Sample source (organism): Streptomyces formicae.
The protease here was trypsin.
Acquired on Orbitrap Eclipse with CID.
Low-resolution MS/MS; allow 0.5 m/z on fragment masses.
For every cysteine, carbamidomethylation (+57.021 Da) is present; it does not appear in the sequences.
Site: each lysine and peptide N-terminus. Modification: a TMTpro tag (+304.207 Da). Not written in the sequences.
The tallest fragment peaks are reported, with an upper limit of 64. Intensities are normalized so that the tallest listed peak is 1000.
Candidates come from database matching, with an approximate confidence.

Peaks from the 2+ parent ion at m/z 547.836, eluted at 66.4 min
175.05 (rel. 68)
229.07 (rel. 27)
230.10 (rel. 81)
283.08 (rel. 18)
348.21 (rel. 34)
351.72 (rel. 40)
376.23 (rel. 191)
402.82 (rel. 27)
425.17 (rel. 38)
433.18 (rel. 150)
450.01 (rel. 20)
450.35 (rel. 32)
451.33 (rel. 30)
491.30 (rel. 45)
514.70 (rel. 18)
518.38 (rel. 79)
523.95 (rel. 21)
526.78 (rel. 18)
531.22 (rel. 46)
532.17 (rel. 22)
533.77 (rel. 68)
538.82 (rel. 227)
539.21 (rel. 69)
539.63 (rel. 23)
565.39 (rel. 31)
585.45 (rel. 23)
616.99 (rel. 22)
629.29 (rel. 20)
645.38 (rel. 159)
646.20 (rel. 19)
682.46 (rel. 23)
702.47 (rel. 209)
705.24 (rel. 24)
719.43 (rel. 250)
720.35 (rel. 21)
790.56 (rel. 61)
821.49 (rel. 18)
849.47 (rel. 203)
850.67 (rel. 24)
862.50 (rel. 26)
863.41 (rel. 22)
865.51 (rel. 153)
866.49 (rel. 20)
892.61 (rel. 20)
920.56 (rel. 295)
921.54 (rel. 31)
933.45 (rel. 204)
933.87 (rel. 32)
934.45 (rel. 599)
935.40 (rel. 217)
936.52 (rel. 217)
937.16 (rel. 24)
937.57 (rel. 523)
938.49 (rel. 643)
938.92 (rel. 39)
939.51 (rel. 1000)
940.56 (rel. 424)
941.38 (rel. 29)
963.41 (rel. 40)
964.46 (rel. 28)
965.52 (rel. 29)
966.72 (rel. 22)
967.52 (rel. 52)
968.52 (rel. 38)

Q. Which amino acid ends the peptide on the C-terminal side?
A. Arginine, i.e. R.

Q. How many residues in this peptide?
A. Residues: 8.

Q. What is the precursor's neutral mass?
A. Evaluating 2 × (m/z − 1.00728) gives 1093.657 Da.

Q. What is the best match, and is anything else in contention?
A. AGLVGFAR, probability 99%

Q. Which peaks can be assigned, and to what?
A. 175.05 is y1; 450.35 is y4; 719.43 is y7; 376.23 is b1; 645.38 is b4; 702.47 is b5; 849.47 is b6; 920.56 is b7; 229.07 is y2-NH3; 348.21 is a1; 518.38 is a3; 433.18 is b2 or y4-NH3; 538.82 is precursor-H2O 2+; 646.20 is b4 13C; 720.35 is y7 13C; 850.67 is b6 13C; 921.54 is b7 13C

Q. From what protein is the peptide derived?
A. 3-oxoacyl-[acyl-carrier-protein] reductase (KY5_1720c, A0A291Q5D0), residues 150 to 157 (not unique: other genes encoding it, 1).

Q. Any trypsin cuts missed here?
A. Zero missed sites.

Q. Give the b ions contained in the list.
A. b1, b4, b5, b6 and b7.